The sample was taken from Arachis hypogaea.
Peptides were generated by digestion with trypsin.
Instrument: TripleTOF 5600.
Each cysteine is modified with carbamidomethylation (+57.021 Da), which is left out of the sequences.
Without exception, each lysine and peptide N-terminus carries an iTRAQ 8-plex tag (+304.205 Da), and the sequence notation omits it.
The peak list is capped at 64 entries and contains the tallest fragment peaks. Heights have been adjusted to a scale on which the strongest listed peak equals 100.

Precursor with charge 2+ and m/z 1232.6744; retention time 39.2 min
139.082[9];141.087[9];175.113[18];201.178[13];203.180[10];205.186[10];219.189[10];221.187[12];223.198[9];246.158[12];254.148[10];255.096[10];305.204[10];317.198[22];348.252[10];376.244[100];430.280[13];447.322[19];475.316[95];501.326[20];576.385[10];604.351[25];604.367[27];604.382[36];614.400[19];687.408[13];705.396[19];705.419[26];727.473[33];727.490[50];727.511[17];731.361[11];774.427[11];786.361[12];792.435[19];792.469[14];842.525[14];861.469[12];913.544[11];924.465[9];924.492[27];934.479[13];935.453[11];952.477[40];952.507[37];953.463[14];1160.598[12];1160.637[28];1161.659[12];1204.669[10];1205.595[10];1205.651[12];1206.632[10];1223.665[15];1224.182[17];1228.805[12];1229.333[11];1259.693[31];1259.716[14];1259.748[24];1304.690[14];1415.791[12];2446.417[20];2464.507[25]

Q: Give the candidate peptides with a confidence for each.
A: {"AVETSCPGVVSCADILALAAR": "secure, 99%"}

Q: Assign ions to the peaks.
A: {"376.244": "b1", "475.316": "b2", "727.490": "y7", "952.477": "b6", "1259.693": "y12", "604.367": "b3", "705.419": "b4", "317.198": "y3", "501.326": "y5", "792.435": "b5", "614.400": "y6", "447.322": "a2", "1223.665": "p-H2O 2+", "1304.690": "b10", "842.525": "y8", "687.408": "b4-H2O", "934.479": "b6-H2O", "430.280": "y4", "246.158": "y2", "1160.598": "y11", "1415.791": "y14", "913.544": "y9", "774.427": "b5-H2O", "348.252": "a1", "1205.595": "b9"}

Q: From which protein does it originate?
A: Peroxidase (Ahy_Scaffold1g107154, A0A444WUN0), residues 106 to 126.